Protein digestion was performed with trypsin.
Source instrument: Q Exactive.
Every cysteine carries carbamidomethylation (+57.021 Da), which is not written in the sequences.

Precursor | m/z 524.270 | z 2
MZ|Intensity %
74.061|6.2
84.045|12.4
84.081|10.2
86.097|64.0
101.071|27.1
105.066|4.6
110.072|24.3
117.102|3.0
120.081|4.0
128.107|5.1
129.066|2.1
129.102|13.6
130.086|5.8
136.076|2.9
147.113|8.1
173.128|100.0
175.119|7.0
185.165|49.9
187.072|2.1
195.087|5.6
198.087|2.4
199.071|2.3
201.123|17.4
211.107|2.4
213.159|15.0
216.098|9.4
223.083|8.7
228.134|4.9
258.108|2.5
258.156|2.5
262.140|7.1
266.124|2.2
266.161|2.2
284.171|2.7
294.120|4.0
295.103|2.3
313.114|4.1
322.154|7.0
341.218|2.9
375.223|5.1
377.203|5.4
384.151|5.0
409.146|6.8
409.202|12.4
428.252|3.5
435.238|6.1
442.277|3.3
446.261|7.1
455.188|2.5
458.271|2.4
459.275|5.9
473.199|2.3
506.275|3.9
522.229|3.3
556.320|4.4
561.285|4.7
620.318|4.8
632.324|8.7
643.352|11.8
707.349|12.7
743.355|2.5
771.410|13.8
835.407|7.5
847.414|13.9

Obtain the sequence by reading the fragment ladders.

Precursor (2+) at m/z 524.270: neutral mass 1046.525 Da.

Series: y; read from: C-terminus; start: water plus a proton (19.018):
y1 147.113: +128.095 = K
y2 262.140: +115.027 = D
y3 375.223: +113.083 = L/I
y4 446.261: +71.038 = A
y5 561.285: +115.024 = D
y6 632.324: +71.039 = A
y8 847.414: +215.090 = a gap that may be N + T, or Q + S (this step gives no order)
From the last y ion to the intact peptide (MH+): 200.12 = a gap that may be L/I + S, or T + V (this step gives no order)

These singly charged ions give only part of the sequence: (200.12 Da)(215.090 Da)ADALDK. Mass does not tell L from I, so L stands for either.

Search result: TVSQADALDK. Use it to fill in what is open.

TV accounts for the 200.12 gap (calc. 200.116).
SQ accounts for the 215.090 gap (calc. 215.091).
Peptide mass: 1046.524 Da (calculated).

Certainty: 0.99
Matched peaks: 173.13 a2; 86.10 imm. L/I; 101.07 imm. Q; 201.12 b2; 847.41 y8; 129.10 y1-H2O; 84.05 imm. Q-NH3; 84.08 imm. K-NH3; 216.10 int(SQ); 632.32 y6; 147.11 y1; 446.26 y4; 262.14 y2; 74.06 a1; 130.09 y1-NH3; 375.22 y3; 561.29 y5; 428.25 y4-H2O; 258.11 int(ADA); 743.36 y7-NH3; 198.09 int(SQ-H2O); 187.07 int(AD)